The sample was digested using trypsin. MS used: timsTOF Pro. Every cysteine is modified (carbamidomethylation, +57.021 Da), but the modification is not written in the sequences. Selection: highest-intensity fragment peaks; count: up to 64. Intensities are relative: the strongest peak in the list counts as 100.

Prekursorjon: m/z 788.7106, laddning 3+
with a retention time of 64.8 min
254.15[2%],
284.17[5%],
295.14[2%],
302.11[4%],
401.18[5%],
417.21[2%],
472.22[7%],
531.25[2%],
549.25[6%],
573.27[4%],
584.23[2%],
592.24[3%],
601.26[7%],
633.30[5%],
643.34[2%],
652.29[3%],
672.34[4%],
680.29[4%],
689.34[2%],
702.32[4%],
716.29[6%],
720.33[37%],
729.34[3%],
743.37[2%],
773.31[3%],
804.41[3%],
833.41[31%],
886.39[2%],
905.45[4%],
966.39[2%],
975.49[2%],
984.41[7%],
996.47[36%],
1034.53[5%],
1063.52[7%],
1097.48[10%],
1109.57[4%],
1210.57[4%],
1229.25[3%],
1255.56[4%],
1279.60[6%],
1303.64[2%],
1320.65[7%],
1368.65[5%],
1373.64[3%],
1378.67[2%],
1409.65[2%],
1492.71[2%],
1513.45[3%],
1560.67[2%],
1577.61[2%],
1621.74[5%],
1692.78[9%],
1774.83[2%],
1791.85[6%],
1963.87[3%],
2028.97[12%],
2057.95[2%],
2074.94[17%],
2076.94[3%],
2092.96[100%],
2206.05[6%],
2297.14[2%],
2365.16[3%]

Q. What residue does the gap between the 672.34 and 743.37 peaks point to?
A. Gap: 71.03 | Match: alanine (A) | Residue mass: 71.04

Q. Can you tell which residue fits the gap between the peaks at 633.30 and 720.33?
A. The gap is 87.03, which matches serine (S), residue mass 87.03.

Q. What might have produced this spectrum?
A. ASLPGM[Oxidation]VAEDGPNLYISDAYHK
How sure: 0.99

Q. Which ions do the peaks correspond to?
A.
b(3)-H2O 254.15
y(2) 284.17
internal PGM[Oxidation] 302.11
internal PGM[Oxidation]V 401.18
y(7) 2+ 417.21
internal PGM[Oxidation]VA 472.22
b(6) 573.27
internal PGM[Oxidation]VAE 601.26
y(5) 633.30
b(7) 672.34
y(12) 2+ 689.34
y(6)-H2O 702.32
y(6) 720.33
b(8) 743.37
y(7) 833.41
y(8) 996.47
y(9) 1109.57
b(13) 1255.56
y(11) 1320.65
b(14) 1368.65
y(13) 1492.71
y(14) 1621.74
y(15) 1692.78
y(16)-NH3 1774.83
y(16) 1791.85
y(19)-CH4SO 2028.97
y(19)-H2O 2074.94
y(19) 2092.96
y(20) 2206.05

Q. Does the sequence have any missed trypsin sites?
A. The peptide contains none.